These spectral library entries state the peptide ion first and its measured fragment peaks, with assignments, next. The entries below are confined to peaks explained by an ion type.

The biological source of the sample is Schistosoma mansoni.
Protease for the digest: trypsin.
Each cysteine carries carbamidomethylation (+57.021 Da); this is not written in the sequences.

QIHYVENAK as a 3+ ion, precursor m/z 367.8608
84.045 48 imm. E-H2O
84.081 100 imm. K-NH3
86.097 70 imm. L/I
87.056 10 imm. N
101.071 18 a1
101.108 4 imm. K
102.055 31 imm. E
110.072 89 imm. H
129.102 89 y1-H2O
130.086 32 y1-NH3
136.076 71 imm. Y
147.113 43 y1
200.139 3 y2-H2O
201.123 3 y2-NH3
218.150 26 y2
224.139 6 b2-H2O
226.082 8 internal EN-H2O
244.093 5 internal EN
251.150 7 internal IH
273.135 4 internal HY-CO
301.130 10 internal HY
315.166 13 y3-NH3
332.193 21 y3
361.198 31 b3-H2O
379.208 3 b3
443.225 36 y4-H2O
461.235 28 y4
524.262 11 b4-H2O
525.244 43 b4-NH3
560.304 23 y5
723.368 14 y6
753.358 4 b6-NH3
Confidence in the match: 0.99

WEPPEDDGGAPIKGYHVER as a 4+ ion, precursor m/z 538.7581
159.090 21 imm. W
175.119 16 y1
183.149 22 internal PI-CO
195.113 2 internal PP
199.108 12 internal EP-CO
211.144 5 internal PI
227.103 8 internal EP
230.077 2 internal DGG
237.135 2 internal HV
288.134 13 a2
304.161 5 y2
316.129 14 b2
324.156 6 internal EPP
339.239 5 internal PIK
342.130 8 internal PED
403.230 16 y3
439.182 17 internal PPED
444.738 2 y7 2+
457.156 6 internal PEDD
510.234 3 b4
554.208 14 internal PPEDD
703.350 18 y5
760.374 100 y6
888.467 61 y7
1001.549 8 y8
1098.604 22 y9
Confidence in the match: 0.99